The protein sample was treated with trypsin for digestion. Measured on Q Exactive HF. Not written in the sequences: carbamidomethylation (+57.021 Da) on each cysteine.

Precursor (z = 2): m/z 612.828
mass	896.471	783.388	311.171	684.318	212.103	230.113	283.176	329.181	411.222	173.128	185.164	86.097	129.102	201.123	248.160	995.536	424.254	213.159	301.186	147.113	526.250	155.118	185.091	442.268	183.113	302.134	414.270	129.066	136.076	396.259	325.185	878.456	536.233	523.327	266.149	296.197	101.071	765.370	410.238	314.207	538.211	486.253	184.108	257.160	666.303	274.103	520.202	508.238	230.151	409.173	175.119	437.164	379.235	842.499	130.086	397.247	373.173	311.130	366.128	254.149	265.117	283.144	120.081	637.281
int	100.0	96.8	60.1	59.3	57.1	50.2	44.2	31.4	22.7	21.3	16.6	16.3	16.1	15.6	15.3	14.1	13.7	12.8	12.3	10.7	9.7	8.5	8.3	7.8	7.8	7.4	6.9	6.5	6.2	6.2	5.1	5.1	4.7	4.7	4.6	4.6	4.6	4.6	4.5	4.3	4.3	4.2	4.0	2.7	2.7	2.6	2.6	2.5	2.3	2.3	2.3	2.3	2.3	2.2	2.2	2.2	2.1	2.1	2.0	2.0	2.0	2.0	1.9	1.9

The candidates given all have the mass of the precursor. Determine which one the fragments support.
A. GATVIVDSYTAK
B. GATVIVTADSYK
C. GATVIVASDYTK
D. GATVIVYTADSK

Candidate C: GATVIVASDYTK. Matched b and y ions stand at 9 for A, 9 for B, 12 for C and 9 for D.

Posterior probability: 0.99
Assignments: 896.471 y(8), 783.388 y(7), 311.171 b(4)-H2O, 684.318 y(6), 212.103 b(3)-H2O, 230.113 b(3), 329.181 b(4), 411.222 y(3), 173.128 int TV-CO, 185.164 int VI-CO, 86.097 immonium L/I, 129.102 y(1)-H2O, 201.123 int TV, 248.160 y(2), 995.536 y(9), 424.254 b(5)-H2O, 213.159 int VI, 301.186 a(4), 147.113 y(1), 526.250 y(4), 442.268 b(5), 183.113 int TV-H2O, 414.270 a(5), 129.066 b(2), 136.076 immonium Y, 878.456 y(8)-H2O, 523.327 b(6)-H2O, 296.197 int TVI-H2O, 101.071 a(2), 765.370 y(7)-H2O, 314.207 int TVI, 666.303 y(6)-H2O, 274.103 int ASD, 508.238 y(4)-H2O, 230.151 y(2)-H2O, 437.164 int ASDY, 130.086 y(1)-NH3, 373.173 int VASD, 366.128 int SDY, 265.117 int YT